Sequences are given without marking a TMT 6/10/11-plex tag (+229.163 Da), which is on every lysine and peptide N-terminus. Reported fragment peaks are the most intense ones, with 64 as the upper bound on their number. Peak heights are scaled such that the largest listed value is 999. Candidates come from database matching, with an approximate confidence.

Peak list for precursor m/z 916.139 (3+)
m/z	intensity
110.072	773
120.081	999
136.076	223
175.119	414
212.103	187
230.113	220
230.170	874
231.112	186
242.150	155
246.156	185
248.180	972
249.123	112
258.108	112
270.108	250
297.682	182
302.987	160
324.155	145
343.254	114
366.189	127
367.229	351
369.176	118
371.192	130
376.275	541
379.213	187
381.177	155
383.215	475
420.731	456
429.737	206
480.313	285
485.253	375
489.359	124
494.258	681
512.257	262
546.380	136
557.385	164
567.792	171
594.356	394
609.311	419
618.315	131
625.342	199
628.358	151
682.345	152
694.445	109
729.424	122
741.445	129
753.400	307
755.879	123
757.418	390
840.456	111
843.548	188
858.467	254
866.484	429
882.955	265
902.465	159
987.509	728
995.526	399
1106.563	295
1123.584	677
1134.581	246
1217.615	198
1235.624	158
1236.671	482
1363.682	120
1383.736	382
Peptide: HLNYTEFTQFLQELQLEHAR
Certainty: 99%
Could also be: n/a
PTMs: only the fixed ones
Formula: C122[13C]4H189N32[15N]O36
Backbone bonds with an ion: 19 of 19
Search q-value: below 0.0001
Source protein: Solute carrier family 25 member 12 (SLC25A12, F6Z6J3)
Location: 158-177
Species: Equus caballus
Neutral mass: 2745.395 Da
Residues the ladder does not order: none
Labelled peaks:
110.072	773	Imm-H
120.081	999	Imm-F
136.076	223	Imm-Y
175.119	414	y1
212.103	187	int. TQ-H2O
230.113	220	int. TQ
230.170	874	tag ion
231.112	186	int. FT-H2O
242.150	155	int. LQ
246.156	185	y2
248.180	972	unknown
249.123	112	int. FT
258.108	112	int. QE
270.108	250	unknown
297.682	182	b3 2+
302.987	160	unknown
324.155	145	unknown
343.254	114	unknown
366.189	127	y3-NH3
367.229	351	b1
369.176	118	unknown
371.192	130	int. LQE
376.275	541	unknown
379.213	187	b4 2+
381.177	155	unknown
383.215	475	y3
420.731	456	b5-H2O 2+
429.737	206	b5 2+
480.313	285	b2
485.253	375	b6-H2O 2+
489.359	124	unknown
494.258	681	b6 2+
512.257	262	y4
546.380	136	unknown
557.385	164	unknown
567.792	171	b7 2+
594.356	394	b3
609.311	419	b8-H2O 2+
618.315	131	b8 2+
625.342	199	y5
628.358	151	unknown
682.345	152	b9 2+
694.445	109	unknown
729.424	122	a4
741.445	129	unknown
753.400	307	y6
755.879	123	b10 2+
757.418	390	b4
840.456	111	b5-H2O
843.548	188	unknown
858.467	254	b5
866.484	429	y7
882.955	265	unknown
902.465	159	unknown
987.509	728	b6
995.526	399	y8
1106.563	295	y9-NH3
1123.584	677	y9
1134.581	246	b7
1217.615	198	b8-H2O
1235.624	158	b8
1236.671	482	y10
1363.682	120	b9
1383.736	382	y11

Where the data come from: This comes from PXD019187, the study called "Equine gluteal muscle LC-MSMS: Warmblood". The sample originates from Equus caballus. The peptides result from digestion with trypsin. MS instrument: Q Exactive HF.